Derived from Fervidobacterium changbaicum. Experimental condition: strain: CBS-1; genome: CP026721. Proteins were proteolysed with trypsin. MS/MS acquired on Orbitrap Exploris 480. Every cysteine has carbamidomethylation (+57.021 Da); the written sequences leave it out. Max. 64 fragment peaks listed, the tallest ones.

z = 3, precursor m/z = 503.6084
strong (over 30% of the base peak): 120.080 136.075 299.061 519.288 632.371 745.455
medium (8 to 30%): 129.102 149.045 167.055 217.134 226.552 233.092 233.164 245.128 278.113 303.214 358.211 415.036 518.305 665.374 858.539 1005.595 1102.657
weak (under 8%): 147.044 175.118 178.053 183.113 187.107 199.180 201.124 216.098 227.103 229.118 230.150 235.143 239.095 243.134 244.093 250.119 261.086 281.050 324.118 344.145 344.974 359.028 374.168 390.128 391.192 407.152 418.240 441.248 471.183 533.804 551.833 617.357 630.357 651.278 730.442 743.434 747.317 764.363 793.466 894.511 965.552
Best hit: LDDVTATKFPVFR (prob. 0.90)
Formula: C70H109N17O20
Theoretical neutral mass: 1507.8035 Da
Precursor error: -0.1 ppm
Matched intensity: 14%
Bond coverage: 9 of 12
Protein match: Probable glycine dehydrogenase (decarboxylating) subunit 2 (gcvPB, A0ABX5QRC0)
Precursor neutral mass: 1507.803 Da
Annotation: 120.080 imm F, 175.118 y1, 201.124 a2, 229.118 b2, 344.145 b3, 518.305 y4, 533.804 y9^2, 665.374 y5, 793.466 y6, 894.511 y7, 965.552 y8